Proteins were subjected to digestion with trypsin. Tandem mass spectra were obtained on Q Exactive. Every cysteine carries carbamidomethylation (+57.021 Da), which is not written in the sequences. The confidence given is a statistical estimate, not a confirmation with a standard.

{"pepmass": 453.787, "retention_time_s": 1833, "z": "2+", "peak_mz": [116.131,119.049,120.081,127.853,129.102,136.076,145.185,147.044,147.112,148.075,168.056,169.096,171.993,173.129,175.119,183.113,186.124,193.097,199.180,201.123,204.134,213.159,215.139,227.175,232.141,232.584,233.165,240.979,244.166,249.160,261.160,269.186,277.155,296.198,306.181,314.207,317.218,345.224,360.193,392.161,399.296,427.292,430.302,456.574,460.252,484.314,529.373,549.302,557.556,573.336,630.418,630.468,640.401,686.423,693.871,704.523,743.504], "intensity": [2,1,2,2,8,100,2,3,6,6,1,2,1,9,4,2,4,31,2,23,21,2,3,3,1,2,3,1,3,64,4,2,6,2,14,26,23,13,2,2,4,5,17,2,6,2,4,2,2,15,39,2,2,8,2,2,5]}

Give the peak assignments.
y1 = 147.112, y2 = 204.134, y3 = 317.218, y4 = 430.302, y5 = 529.373, y6 = 630.418, y7 = 743.504, b2 = 277.155, y1-H2O = 129.102, y2-H2O = 186.124, b3-H2O = 360.193, a2 = 249.160, internal-TV-CO = 173.129, internal-TV-H2O = 183.113, internal-LL-CO = 199.180, internal-TV = 201.123, internal-VL = 213.159, internal-IT = 215.139, internal-LL = 227.175, internal-ITV-H2O = 296.198, internal-ITV = 314.207, internal-ITVL = 427.292, imm. Y = 136.076

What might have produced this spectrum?
YITVLLGK 99%

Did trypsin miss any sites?
No missed sites.